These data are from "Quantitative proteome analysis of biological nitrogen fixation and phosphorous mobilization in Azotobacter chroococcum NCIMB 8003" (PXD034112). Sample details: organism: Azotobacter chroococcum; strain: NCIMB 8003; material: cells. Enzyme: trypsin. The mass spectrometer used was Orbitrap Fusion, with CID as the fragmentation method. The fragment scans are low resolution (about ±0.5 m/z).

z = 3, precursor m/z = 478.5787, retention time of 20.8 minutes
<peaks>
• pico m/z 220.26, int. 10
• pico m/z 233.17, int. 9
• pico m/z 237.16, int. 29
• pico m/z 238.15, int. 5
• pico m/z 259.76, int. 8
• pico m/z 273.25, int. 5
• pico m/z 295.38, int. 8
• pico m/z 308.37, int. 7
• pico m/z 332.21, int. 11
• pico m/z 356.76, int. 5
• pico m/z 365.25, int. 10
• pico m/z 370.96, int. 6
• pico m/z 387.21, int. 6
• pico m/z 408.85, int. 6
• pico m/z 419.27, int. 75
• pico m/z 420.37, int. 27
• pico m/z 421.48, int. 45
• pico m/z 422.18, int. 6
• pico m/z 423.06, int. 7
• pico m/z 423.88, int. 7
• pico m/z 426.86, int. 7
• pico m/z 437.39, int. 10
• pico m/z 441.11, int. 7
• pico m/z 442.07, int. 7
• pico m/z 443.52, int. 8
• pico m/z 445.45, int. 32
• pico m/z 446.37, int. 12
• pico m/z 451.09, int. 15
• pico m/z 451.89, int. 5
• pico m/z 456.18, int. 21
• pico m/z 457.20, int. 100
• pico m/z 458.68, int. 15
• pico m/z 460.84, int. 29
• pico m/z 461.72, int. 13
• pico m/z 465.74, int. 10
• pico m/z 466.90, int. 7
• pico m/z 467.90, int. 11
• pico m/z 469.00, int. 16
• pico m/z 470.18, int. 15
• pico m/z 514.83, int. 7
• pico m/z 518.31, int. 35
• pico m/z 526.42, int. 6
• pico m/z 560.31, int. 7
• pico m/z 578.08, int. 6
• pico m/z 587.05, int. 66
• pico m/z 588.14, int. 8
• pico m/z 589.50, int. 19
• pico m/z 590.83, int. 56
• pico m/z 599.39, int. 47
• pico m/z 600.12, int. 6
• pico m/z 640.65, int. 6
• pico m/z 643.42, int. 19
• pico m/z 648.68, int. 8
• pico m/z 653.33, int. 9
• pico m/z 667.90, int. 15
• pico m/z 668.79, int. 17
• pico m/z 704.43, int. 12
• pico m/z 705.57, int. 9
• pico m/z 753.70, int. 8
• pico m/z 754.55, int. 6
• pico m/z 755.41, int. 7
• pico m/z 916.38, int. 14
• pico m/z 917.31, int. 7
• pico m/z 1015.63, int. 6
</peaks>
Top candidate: VHQDYSDAVSGKK
Reliability: 99%
PTMs: none; Mass error: +13.7 ppm; Share of listed intensity explained: 35%; Cleavages seen: 9 of 12; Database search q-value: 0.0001
Fragment assignments: 419.27 y4, 599.39 y11++, 518.31 y5, 237.16 b2, 420.37 y4 13C, 589.50 y6, 643.42 b5, 458.68 b8++, 667.90 y12++, 916.38 b8, 704.43 y7, 332.21 y3, 365.25 b3, 259.76 y5++, 295.38 y6++, 917.31 b8 13C, 387.21 y8-H2O++, 526.42 y10-H2O++